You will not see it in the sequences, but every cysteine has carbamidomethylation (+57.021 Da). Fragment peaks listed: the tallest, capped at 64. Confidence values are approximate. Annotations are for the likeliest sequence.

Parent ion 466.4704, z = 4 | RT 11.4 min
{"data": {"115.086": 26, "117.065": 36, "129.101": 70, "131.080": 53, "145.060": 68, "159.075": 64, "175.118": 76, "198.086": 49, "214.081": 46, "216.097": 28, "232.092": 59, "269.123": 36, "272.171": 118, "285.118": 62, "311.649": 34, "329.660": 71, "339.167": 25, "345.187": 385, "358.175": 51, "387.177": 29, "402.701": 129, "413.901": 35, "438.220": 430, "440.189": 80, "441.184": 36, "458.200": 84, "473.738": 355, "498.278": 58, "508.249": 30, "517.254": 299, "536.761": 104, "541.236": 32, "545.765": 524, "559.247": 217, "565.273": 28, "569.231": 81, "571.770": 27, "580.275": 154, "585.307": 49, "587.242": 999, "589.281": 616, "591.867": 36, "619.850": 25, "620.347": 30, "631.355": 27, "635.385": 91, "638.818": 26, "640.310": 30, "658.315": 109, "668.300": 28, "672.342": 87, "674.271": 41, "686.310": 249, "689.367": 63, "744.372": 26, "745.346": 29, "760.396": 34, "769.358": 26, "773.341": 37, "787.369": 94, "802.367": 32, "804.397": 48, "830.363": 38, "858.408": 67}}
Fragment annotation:
175.118	y(1) +R
272.171	y(2) +P
689.367	y(6)
345.187	y(6)^2
804.397	y(7) +D
402.701	y(7)^2
438.220	y(8)^2 +A
473.738	y(9)^2 +A
517.254	y(10)^2 +S
545.765	y(11)^2 +G
589.281	y(12)^2 +S
638.818	y(13)^2 +V
458.200	b(4)
587.242	b(5) +E
686.310	b(6) +V
773.341	b(7) +S
387.177	b(7)^2
830.363	b(8) +G
498.278	y(4)-NH3
585.307	y(5)-NH3
672.342	y(6)-NH3
787.369	y(7)-NH3
858.408	y(8)-NH3
508.249	y(10)-H2O^2
536.761	y(11)-H2O^2
580.275	y(12)-H2O^2
269.123	b(2)-NH3
440.189	b(4)-H2O
569.231	b(5)-H2O
285.118	b(5)-H2O^2
668.300	b(6)-H2O
559.247	a(5)
658.315	a(6)
745.346	a(7)
802.367	a(8)
117.065	int(SG-CO)
131.080	int(SA-CO)
145.060	int(SG)
159.075	int(SA)
198.086	int(GSA-H2O)
214.081	int(SGS-H2O)
216.097	int(GSA)
232.092	int(SGS)
Likeliest peptide: ERDGEVSGSAADSSSRPR - firm
Formula: C71H119N27O32
Calculated mass: 1861.8514 Da
Matched intensity: 89%
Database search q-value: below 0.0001
Protein: Serine/threonine-protein kinase ROP18 (ROP18, Q2PAY2)
Order taken from the database: E1-G4, S13-R16

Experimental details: Derived from Toxoplasma gondii ME49. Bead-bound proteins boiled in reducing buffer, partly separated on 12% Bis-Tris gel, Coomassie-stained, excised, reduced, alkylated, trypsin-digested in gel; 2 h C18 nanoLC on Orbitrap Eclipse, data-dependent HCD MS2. Sample details: strain: ME49; extract: in-gel tryptic digest. Enzymatic digestion was performed using trypsin. Data were collected on Orbitrap Eclipse.